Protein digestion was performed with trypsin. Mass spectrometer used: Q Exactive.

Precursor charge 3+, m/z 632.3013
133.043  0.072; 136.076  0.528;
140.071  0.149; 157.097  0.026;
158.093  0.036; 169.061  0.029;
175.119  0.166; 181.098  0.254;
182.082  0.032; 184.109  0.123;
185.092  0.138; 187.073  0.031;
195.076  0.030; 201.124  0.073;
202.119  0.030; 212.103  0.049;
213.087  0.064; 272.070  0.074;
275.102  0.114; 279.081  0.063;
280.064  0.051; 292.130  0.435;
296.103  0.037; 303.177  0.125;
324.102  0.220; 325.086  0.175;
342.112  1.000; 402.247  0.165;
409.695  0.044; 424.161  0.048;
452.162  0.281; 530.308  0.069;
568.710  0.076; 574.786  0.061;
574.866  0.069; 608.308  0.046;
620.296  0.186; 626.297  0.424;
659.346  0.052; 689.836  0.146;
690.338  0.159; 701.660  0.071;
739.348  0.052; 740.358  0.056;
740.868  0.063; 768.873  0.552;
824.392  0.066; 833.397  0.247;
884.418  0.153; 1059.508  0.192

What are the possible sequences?
QTEGTYRPSSEEQVGAR [very strong]

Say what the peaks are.
136.076 is Imm-Y, 157.097 is internal VG, 158.093 is y1-NH3, 169.061 is internal EG-H2O, 175.119 is y1, 185.092 is internal PS, 187.073 is internal EG, 202.119 is a2, 212.103 is b2-H2O, 213.087 is b2-NH3, 303.177 is y3, 402.247 is y4, 409.695 is b7-H2O++, 530.308 is y5, 608.308 is y11++, 626.297 is parent-H2O+++, 659.346 is y6, 689.836 is y12++, 690.338 is y12++ iso1, 740.358 is y13++, 768.873 is y14++, 824.392 is y15-H2O++, 833.397 is y15++, 1059.508 is y10